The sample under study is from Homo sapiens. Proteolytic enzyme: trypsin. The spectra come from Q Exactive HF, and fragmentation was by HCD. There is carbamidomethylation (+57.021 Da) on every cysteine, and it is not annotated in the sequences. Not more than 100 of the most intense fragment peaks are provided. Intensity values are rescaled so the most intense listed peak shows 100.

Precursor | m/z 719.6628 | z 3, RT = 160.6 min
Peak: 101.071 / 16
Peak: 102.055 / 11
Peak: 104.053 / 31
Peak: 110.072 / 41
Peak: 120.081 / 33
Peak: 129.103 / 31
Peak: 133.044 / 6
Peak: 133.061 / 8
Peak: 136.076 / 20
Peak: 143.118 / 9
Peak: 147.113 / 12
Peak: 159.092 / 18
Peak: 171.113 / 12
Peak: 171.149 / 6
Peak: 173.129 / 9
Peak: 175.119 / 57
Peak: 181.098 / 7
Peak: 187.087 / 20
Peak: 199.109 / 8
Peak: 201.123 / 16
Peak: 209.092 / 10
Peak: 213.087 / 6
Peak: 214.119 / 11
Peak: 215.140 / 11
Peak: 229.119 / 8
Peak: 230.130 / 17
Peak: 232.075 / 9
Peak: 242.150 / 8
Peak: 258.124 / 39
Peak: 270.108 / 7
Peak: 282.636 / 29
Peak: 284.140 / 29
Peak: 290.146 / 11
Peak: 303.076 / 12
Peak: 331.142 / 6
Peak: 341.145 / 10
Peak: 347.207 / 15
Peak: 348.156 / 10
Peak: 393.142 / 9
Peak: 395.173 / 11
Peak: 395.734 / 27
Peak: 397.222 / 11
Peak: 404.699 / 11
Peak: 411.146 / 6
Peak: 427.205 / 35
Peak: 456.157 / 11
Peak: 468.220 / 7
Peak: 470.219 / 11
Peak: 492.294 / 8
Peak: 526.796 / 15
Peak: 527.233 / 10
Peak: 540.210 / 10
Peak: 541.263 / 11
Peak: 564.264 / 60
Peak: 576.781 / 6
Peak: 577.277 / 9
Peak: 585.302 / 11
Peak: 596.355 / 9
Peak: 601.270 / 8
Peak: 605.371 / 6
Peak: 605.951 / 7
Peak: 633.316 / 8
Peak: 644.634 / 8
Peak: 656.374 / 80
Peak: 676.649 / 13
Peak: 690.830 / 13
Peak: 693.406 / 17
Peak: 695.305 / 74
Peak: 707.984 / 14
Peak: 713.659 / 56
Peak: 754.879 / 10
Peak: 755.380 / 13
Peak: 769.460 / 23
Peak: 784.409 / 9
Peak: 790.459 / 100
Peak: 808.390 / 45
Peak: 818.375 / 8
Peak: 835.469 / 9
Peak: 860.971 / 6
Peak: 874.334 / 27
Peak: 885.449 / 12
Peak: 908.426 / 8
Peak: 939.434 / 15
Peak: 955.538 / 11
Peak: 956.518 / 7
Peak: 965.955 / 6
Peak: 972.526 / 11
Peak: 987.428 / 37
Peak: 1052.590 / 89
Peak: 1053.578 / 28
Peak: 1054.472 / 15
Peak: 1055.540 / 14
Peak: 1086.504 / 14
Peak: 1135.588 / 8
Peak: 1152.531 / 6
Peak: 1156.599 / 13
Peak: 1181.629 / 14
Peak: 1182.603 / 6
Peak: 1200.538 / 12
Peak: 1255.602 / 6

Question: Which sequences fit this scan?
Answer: EPDCFKDIVNMLMHHDR, secure, 99%

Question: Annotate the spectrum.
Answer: y5 (695.305) | y4 (564.264) | y1 (175.119) | precursor-H2O³⁺ (713.659) | y6 (808.390) | imm(H) (110.072) | b8-H2O (987.428) | y3 (427.205) | imm(F) (120.081) | imm(M) (104.053) | y4²⁺ (282.636) | b7-H2O (874.334) | y7 (939.434) | y16³⁺ (676.649) | y11²⁺ (690.830) | y12²⁺ isotope (755.380) | b10-H2O (1200.538) | a1 (102.055) | y6²⁺ (404.699) | y7²⁺ (470.219) | y2 (290.146) | y5²⁺ (348.156) | b2-H2O (209.092) | y12²⁺ (754.879) | b10-NH3²⁺ (601.270) | a2 (199.109) | y14²⁺ (908.426) | y10²⁺ (633.316) | y14³⁺ (605.951) | imm(C(cam)) (133.044) | y9²⁺ (576.781)
Further peaks fit a co-eluting peptide: ACVVHGSDLKDMTSEQLDDILKYHTEIVFAR/5 at m/z 718.96, with b2 (232.075) | b3 (331.142) | y4 (492.294) | y7 (835.469) | y8 (972.526) | y9 (1135.588)